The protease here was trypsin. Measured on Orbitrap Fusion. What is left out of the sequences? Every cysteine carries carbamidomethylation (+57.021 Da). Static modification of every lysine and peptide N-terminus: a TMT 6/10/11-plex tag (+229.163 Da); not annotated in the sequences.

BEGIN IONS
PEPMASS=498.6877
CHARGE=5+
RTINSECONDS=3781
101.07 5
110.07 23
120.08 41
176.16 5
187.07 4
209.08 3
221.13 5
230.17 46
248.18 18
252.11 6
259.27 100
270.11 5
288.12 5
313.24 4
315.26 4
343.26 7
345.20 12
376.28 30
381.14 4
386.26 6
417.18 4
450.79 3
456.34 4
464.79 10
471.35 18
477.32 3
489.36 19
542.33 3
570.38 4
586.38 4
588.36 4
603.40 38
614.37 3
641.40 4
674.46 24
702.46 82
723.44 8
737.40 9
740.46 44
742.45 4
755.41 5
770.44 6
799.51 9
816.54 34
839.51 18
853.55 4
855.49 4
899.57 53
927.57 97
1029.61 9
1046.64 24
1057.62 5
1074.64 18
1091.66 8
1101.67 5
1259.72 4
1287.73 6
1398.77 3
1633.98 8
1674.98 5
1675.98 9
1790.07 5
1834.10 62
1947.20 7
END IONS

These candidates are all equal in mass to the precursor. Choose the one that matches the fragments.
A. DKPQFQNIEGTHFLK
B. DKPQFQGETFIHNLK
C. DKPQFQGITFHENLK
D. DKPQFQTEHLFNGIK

DKPQFQGETFIHNLK, labeled B. Compare the matched b and y ions: 8 for A, 13 for B, 10 for C and 9 for D.

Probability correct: 0.99
Interpreted peaks:
- imm. Q, 101.07
- imm. H, 110.07
- imm. F, 120.08
- int. GE, 187.07
- tag ion, 230.17
- int. HN, 252.11
- int. GET-18, 270.11
- int. GET, 288.12
- b1, 345.20
- y1, 376.28
- y2-18, 471.35
- y2, 489.36
- y7-18(2+), 542.33
- y3-17, 586.38
- y3, 603.40
- a2, 674.46
- b2, 702.46
- y4-17, 723.44
- y4, 740.46
- b3, 799.51
- y5, 853.55
- a4, 899.57
- b4, 927.57
- a5, 1046.64
- b5-17, 1057.62
- b5, 1074.64
- y7, 1101.67
- b7, 1259.72
- y9, 1287.73
- y10-17, 1398.77